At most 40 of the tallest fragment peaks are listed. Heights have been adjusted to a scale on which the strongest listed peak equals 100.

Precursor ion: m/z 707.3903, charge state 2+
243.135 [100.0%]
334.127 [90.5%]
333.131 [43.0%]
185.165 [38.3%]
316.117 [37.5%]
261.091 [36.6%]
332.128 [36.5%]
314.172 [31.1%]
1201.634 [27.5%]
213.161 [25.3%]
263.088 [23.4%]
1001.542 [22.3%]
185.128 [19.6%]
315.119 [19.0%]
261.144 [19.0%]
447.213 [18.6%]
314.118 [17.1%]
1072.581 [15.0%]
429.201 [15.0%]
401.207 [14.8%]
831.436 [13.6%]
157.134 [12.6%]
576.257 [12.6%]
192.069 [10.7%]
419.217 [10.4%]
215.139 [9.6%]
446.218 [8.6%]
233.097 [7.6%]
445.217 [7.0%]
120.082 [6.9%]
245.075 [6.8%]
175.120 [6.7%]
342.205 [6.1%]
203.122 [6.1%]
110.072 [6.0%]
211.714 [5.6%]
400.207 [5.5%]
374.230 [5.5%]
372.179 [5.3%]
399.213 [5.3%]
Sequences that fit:
  IVEAGIEEVWIR | 85%
  something unlisted | 15%
Precursor mass error: -0.2 ppm | Source protein: DNA-directed RNA polymerase subunit beta' (rpoC, P37871) | Residues: 876-887 | Observed mass: 1412.766 Da | Specificity: one end was not made by the enzyme
Fragment matches:
  185.165 a2
  1201.634 y10
  213.161 b2
  1001.542 y8
  1072.581 y9
  831.436 y6
  175.120 y1
  342.205 b3

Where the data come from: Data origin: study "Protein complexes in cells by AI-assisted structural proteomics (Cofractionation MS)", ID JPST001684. Material from Bacillus subtilis subsp. subtilis str. 168 was analysed. Sample details: strain: 168. Digested with trypsin. Spectra were acquired on Q Exactive.